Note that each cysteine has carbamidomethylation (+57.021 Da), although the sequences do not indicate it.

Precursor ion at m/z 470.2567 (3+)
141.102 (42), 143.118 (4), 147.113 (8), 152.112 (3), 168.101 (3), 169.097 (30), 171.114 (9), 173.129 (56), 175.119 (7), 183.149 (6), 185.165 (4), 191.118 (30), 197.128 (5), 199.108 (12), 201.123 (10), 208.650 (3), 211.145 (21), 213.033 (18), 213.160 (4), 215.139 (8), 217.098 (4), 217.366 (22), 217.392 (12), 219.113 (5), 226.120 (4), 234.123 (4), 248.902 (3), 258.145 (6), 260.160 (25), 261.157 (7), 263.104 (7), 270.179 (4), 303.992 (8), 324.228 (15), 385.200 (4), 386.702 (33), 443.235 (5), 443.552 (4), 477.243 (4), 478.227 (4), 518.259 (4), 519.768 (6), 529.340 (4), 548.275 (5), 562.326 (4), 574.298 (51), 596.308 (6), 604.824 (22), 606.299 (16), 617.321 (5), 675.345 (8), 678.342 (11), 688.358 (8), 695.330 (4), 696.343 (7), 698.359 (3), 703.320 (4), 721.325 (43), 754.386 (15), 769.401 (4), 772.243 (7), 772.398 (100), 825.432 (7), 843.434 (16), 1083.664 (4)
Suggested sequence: SLGLVNHAVEQNK
Certainty: very strong, 99%
Modifications: none
Formula: C60H101N19O20
Share of listed intensity explained: 17%
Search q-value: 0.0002
Species: Danio rerio
Neutral mass: 1407.748 Da
Assigned peaks: y1 147.113; a2 173.129; b2 201.123; b3 258.145; y2 261.157; y4 518.259; y9 2+ 519.768; y11-NH3 2+ 596.308; y11 2+ 604.824; y5 617.321; y6 688.358; y7 825.432

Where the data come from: The specimen is from Danio rerio. Sample conditions: material: photoreceptor outer segments (retina); genotype: bbs1 knockout; time: adult, 5 months; extract: sucrose gradient enriched outer segments. Cleaved with trypsin. Fragment spectra were generated by HCD and measured on Q Exactive HF.